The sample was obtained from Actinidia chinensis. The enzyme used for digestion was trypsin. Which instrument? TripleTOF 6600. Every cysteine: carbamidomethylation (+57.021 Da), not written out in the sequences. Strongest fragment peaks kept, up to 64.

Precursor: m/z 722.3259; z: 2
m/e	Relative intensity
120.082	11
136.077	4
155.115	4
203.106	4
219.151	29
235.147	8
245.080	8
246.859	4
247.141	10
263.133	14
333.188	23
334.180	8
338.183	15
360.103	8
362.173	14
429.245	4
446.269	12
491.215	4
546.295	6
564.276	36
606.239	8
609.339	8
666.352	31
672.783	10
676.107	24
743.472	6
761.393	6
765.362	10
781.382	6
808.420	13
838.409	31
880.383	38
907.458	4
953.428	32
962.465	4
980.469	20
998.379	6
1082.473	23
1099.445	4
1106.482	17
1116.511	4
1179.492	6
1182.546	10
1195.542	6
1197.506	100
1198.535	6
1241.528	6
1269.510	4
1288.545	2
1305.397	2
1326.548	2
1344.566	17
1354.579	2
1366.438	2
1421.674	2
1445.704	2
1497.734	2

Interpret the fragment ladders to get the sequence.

Given a precursor m/z of 722.3259 and a charge of 2+, the neutral mass equals 1442.637 Da.

Starting from water plus a proton (19.018), the y series reads from the C-terminus:
y(n) 333.188: +314.170 = a gap that fits K + W (order open)
y(n) 446.269: +113.081 = L/I
y(n) 609.339: +163.070 = Y
y(n) 666.352: +57.013 = G
y(n) 781.382: +115.030 = D
y(n) 838.409: +57.027 = G
y(n) 953.428: +115.019 = D
y(n) 1082.473: +129.045 = E
y(n) 1197.506: +115.033 = D
y(n) 1344.566: +147.060 = F
Subtract the last y ion from the whole peptide (MH+): 99.08 = V

The b series goes from the N-terminus, and its starting value is a proton (1.007):
b2 247.141: +246.134 = a gap that fits F + V (order open)
b3 362.173: +115.032 = D
b4 491.215: +129.042 = E
b5 606.239: +115.024 = D
b(n) 998.379: +392.140 = a gap that this step does not resolve

Reading, N- to C-terminus: VFDEDGDGYL[gap 314.170] (unresolved stretches are given as masses). Mass does not tell L from I, so L stands for either.

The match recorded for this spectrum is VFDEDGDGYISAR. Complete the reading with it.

Gap 314.170 -> SAR (314.170)
Its calculated mass is 1442.631 Da, and the precursor gives 1442.637.

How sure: 99%
Assigned peaks:
imm(F)	120.08
imm(Y)	136.08
a2	219.15
b2	247.14
y3	333.19
a3	334.18
internal DED	360.10
b3	362.17
y4-NH3	429.25
y4	446.27
b4	491.22
b5	606.24
y5	609.34
y6	666.35
y12^2	672.78
y7	781.38
y8	838.41
y9	953.43
b9	998.38
y10	1082.47
y11-H2O	1179.49
y11	1197.51
a12	1241.53
b12	1269.51
y12-H2O	1326.55
y12	1344.57